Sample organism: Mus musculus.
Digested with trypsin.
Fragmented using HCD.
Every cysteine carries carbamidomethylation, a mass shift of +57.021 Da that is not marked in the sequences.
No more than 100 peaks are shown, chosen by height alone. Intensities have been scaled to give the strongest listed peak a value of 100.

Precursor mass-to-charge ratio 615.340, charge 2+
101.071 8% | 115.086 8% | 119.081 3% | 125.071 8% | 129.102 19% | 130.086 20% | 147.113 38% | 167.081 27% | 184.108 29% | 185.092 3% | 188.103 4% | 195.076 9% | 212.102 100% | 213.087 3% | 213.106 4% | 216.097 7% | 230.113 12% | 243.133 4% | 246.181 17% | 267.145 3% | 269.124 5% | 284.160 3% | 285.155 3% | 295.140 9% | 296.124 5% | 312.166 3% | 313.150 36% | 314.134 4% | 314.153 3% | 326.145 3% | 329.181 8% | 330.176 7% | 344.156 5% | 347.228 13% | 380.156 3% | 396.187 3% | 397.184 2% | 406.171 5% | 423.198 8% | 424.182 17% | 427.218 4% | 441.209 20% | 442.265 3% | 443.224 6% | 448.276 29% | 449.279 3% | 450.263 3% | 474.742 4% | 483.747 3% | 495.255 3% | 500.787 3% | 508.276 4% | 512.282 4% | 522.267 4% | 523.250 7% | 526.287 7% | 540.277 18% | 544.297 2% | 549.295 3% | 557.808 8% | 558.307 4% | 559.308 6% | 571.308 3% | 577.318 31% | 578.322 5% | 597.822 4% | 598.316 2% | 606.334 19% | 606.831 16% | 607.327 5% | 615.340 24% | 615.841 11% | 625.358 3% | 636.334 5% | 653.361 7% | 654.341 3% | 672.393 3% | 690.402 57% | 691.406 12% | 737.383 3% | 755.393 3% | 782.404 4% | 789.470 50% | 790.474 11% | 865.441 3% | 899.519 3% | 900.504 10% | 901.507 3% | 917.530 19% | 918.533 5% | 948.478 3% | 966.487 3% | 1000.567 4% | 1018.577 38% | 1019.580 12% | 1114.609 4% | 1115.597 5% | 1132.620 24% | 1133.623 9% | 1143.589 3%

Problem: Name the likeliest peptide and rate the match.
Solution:
1) PNTQVIETTVK - 99%

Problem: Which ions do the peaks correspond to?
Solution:
* 212.102 = b2
* 690.402 = y6
* 789.470 = y7
* 147.113 = y1
* 1018.577 = y9
* 313.150 = b3
* 577.318 = y5
* 448.276 = y4
* 184.108 = a2
* 615.340 = precursor^2
* 1132.620 = y10
* 130.086 = y1-NH3
* 441.209 = b4
* 129.102 = y1-H2O
* 606.334 = precursor-H2O^2
* 917.530 = y8
* 540.277 = b5
* 246.181 = y2
* 424.182 = b4-NH3
* 606.831 = precursor-H2O^2+i
* 347.228 = y3
* 230.113 = TQ internal
* 1019.580 = y9+i
* 691.406 = y6+i
* 790.474 = y7+i
* 615.841 = precursor^2+i
* 900.504 = y8-NH3
* 195.076 = b2-NH3
* 295.140 = b3-H2O
* 1133.623 = y10+i
* 329.181 = TQV internal
* 101.071 = immonium Q
* 557.808 = y10-H2O^2
* 423.198 = b4-H2O
* 523.250 = b5-NH3
* 216.097 = NT internal
* 653.361 = b6
* 443.224 = NTQV internal
* 559.308 = y5-H2O
* 918.533 = y8+i
* 1115.597 = y10-NH3
* 578.322 = y5+i
* 296.124 = b3-NH3
* 344.156 = NTQ internal
* 636.334 = b6-NH3
* 607.327 = precursor-H2O^2+2i
* 558.307 = y10-H2O^2+i
* 213.106 = b2+i
* 512.282 = a5
* 522.267 = b5-H2O
* 188.103 = NT-CO internal
* 782.404 = b7
* 1000.567 = y9-H2O
* 243.133 = IE internal
* 1114.609 = y10-H2O
* 285.155 = a3
* 449.279 = y4+i
* 966.487 = b9-H2O
* 326.145 = NTQ-H2O internal
* 442.265 = TQVI internal
* 865.441 = b8-H2O
* 899.519 = y8-H2O
* 672.393 = y6-H2O
* 314.153 = b3+i
* 450.263 = y8-H2O^2
* 500.787 = y9-H2O^2
* 901.507 = y8-NH3+i